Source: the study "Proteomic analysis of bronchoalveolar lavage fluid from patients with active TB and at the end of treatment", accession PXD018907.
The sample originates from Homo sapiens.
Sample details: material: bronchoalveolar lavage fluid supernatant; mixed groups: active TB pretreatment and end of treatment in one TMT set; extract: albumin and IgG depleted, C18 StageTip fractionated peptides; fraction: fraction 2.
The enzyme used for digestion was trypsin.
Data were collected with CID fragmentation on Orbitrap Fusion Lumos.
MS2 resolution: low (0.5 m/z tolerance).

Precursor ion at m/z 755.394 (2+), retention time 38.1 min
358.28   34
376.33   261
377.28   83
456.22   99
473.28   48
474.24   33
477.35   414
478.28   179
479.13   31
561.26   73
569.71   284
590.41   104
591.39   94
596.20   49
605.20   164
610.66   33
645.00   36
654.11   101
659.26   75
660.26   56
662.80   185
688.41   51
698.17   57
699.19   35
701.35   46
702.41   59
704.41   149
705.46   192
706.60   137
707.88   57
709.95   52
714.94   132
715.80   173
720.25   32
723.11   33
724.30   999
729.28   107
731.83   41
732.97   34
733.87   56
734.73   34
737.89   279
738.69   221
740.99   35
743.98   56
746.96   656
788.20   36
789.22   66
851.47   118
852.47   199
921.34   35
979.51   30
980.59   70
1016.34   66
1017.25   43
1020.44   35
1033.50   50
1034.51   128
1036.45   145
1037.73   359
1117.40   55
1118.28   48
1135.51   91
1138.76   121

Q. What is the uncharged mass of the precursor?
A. Computed: 1508.773 Da. Method: (m/z − 1.00728) × 2.

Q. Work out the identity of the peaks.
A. y1-H2O = 358.28, y1 = 376.33, y1 isotope = 377.28, b5-H2O = 456.22, b5 = 474.24, y2 = 477.35, y2 isotope = 478.28, y3 = 590.41, b7 = 659.26, y10 2+ = 662.80, y4 = 704.41, b8-NH3 = 789.22, y5 = 851.47, y6 = 979.51, b10-NH3 = 1016.34, b10-NH3 isotope = 1017.25, b10 = 1033.50, y7 = 1036.45, b11-NH3 = 1117.40, b11-NH3 isotope = 1118.28

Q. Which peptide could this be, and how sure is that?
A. VSDATGQM[Oxidation]NLTK[TMT6plex]
Reliability: 0.99
Also possible: n/a

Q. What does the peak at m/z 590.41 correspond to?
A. The signal at m/z 590.41 is annotated y3: the last 3 residues (LTK), charge 1+.

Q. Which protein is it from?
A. Macrophage-capping protein (CAPG, P40121), residues 254 to 265.